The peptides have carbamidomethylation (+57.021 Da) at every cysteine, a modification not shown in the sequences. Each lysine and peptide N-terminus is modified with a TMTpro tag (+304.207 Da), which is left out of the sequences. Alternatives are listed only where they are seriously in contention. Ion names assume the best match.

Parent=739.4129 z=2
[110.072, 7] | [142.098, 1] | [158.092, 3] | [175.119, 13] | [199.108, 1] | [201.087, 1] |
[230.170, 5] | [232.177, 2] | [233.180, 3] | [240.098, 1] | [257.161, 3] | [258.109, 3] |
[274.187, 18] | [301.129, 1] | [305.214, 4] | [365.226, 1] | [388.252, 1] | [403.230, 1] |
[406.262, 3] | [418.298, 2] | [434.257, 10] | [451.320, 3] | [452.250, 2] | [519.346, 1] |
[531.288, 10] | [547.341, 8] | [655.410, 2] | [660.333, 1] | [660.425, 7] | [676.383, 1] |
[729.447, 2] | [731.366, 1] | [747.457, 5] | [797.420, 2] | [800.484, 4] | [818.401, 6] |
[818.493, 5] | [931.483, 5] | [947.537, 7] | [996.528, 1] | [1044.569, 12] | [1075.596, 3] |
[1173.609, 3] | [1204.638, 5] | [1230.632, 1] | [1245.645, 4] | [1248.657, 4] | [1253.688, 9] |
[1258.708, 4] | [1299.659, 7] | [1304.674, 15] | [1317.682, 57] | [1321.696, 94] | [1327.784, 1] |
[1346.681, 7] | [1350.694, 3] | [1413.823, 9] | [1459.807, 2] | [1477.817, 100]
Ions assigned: {"y1 +R": 175.119, "y2 +V": 274.187, "y3 +E": 403.230, "y4 +Q": 531.288, "y5 +E": 660.333, "y6 +A": 731.366, "y7 +S": 818.401, "y8 +L": 931.483, "y9 +L": 1044.569, "b1 +E": 434.257, "b2 +L": 547.341, "b3 +L": 660.425, "b4 +S": 747.457, "b5 +A": 818.493, "b6 +E": 947.537, "b7 +Q": 1075.596, "b8 +E": 1204.638, "y1-17": 158.092, "y2-17": 257.161, "b4-18": 729.447, "b5-18": 800.484, "a1": 406.262, "a2": 519.346, "precursor": 1477.817, "tag ion": 305.214}
Matches:
- ELLSAEQEVR, probability 0.99
Modifications: only the fixed ones | Formula: C57[13C]7H109N15[15N]2O22 | Precursor mass error: +0.3 ppm | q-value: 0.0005 | Protein: FAST kinase domain-containing protein 4 (TBRG4, A0A9F2R0V3) | Location: 159-168 | Neutral mass: 1476.811 Da | Residues whose order the peaks leave open: none

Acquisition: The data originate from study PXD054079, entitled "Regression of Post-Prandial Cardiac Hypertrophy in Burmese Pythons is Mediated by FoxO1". Species of origin: Python bivittatus. Enzymatic digestion was performed using trypsin. The mass spectrometer used for acquisition was Q Exactive HF-X. Fragments with a clear isotope pattern were recalculated as singly charged ions.